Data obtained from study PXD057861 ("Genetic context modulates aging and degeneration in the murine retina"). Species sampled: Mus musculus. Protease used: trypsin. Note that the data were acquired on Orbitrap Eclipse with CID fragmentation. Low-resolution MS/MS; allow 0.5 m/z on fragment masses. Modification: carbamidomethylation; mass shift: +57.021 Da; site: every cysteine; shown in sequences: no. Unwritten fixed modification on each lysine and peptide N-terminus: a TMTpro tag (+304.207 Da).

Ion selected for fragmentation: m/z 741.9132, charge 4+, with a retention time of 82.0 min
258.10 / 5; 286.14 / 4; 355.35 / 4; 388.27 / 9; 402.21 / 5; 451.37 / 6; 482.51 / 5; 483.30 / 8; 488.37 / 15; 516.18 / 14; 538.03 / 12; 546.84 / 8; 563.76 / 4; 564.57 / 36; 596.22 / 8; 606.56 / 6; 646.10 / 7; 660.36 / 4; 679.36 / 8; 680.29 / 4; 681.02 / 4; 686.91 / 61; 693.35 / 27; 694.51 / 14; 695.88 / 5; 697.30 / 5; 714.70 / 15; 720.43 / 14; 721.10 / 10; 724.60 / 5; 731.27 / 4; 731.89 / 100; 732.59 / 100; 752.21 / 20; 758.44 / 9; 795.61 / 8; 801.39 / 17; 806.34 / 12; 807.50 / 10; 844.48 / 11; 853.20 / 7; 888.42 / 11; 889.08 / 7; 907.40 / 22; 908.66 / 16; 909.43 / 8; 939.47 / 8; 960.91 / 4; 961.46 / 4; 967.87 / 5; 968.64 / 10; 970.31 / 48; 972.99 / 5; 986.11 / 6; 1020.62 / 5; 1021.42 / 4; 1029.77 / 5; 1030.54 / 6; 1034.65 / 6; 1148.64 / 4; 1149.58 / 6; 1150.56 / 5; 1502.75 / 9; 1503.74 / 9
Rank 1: LQQENLKPQEQLTLEPYER
Estimated confidence: 99%
Mods: only the fixed ones
Mass error: +0.8 ppm
Matched intensity: 34%
Bond coverage: 9 of 18
Neutral mass: 2963.624 Da
Matched peaks: 564.57 = y_4, 693.35 = y_5, 806.34 = y_6, 907.40 = y_7, 1148.64 = y_9, 1502.75 = y_12, 752.21 = y_12^2, 967.87 = y_13^2, 1030.54 = b_6, 731.89 = b_7^2, 844.48 = b_9^2, 972.99 = b_11^2, 1029.77 = b_12^2, 286.14 = y_2-H2O, 694.51 = y_5 13C, 1503.74 = y_12 13C